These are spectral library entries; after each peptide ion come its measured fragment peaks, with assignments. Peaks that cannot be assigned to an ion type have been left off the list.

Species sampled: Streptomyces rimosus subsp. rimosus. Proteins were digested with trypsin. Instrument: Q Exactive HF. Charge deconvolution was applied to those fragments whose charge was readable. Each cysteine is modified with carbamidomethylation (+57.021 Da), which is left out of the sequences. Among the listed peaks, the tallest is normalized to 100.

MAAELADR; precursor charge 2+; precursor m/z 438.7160
#1 84.05(12) (imm. E-H2O)
#2 86.10(100) (imm. L/I)
#3 102.06(5) (imm. E)
#4 104.05(34) (imm. M)
#5 112.09(5) (imm. R-NH3)
#6 175.09(24) (a(2))
#7 175.12(32) (y(1))
#8 203.09(15) (b(2))
#9 274.12(4) (b(3))
#10 361.18(6) (y(3))
#11 474.27(11) (y(4))
#12 603.31(8) (y(5))
#13 674.35(25) (y(6))
#14 745.38(18) (y(7))
Confidence: near certain

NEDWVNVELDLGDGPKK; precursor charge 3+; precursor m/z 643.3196
#1 147.11(48) (y(1))
#2 159.09(84) (imm. W)
#3 216.10(51) (a(2))
#4 226.08(25) (b(2)-H2O)
#5 244.09(43) (b(2))
#6 429.28(81) (y(4))
#7 601.33(49) (y(6))
#8 714.42(57) (y(7))
#9 829.44(97) (y(8))
#10 942.52(85) (y(9))
#11 1071.57(100) (y(10))
#12 1284.68(66) (y(12))
Confidence: near certain